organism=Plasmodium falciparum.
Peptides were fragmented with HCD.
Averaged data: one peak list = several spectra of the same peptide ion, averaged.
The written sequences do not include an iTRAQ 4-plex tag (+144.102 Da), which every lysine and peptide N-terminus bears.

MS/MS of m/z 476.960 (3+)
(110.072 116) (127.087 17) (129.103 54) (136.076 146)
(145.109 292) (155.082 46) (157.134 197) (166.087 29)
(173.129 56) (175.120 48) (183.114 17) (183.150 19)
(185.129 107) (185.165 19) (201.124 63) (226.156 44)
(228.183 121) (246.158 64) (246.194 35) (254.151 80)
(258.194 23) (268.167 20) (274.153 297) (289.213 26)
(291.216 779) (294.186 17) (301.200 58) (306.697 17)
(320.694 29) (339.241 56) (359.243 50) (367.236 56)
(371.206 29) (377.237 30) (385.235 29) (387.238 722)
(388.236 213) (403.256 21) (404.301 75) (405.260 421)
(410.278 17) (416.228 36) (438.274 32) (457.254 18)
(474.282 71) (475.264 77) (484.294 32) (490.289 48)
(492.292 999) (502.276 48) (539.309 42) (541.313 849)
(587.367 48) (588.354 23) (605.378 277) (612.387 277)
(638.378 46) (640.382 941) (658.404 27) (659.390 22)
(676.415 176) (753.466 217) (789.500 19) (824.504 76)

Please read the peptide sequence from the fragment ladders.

The neutral mass is 1427.858 Da for the 3+ precursor at m/z 476.960.

y ladder as read from the C-terminus, with water plus a proton (19.018) as the base:
y1 291.216: +272.198 = K(+144.10)
y2 405.260: +114.044 = N
y3 492.292: +87.032 = S
y4 605.378: +113.086 = L/I
y5 676.415: +71.037 = A
y6 789.500: +113.085 = L/I
Delta mass, final y ion to intact peptide (MH+): 639.37 = a stretch that the mass alone does not identify

b ions: N-terminus first, starting mass one proton (1.007):
b1 274.153: +273.146 = E with the terminal +144.10
b2 387.238: +113.085 = L/I
b3 484.294: +97.056 = P
b4 541.313: +57.019 = G
b5 640.382: +99.069 = V
b6 753.466: +113.084 = L/I
b7 824.504: +71.038 = A

Result: ELPGVLALSNK, 1427.859 Da (calculated). The masses do not tell L from I, so that choice is not read from the ladders.

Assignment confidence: 0.99
Peak assignments: 127.087 is int PG-CO, 145.109 is cleaved tag, 155.082 is int PG, 157.134 is int LA-CO, 173.129 is int LS-CO, 183.114 is int LS-H2O, 185.129 is int LA, 201.124 is int LS, 246.158 is a1, 254.151 is int PGV, 268.167 is int LPG, 274.153 is b1, 291.216 is y1, 294.186 is y4-H2O^2+, 359.243 is a2, 367.236 is int LPGV, 387.238 is b2, 388.236 is y2-NH3, 405.260 is y2, 438.274 is int PGVLA, 474.282 is y3-H2O, 475.264 is y3-NH3, 484.294 is b3, 492.292 is y3, 541.313 is b4, 587.367 is y4-H2O, 588.354 is y4-NH3, 605.378 is y4, 612.387 is a5, 640.382 is b5, 658.404 is y5-H2O, 659.390 is y5-NH3, 676.415 is y5, 753.466 is b6, 789.500 is y6, 824.504 is b7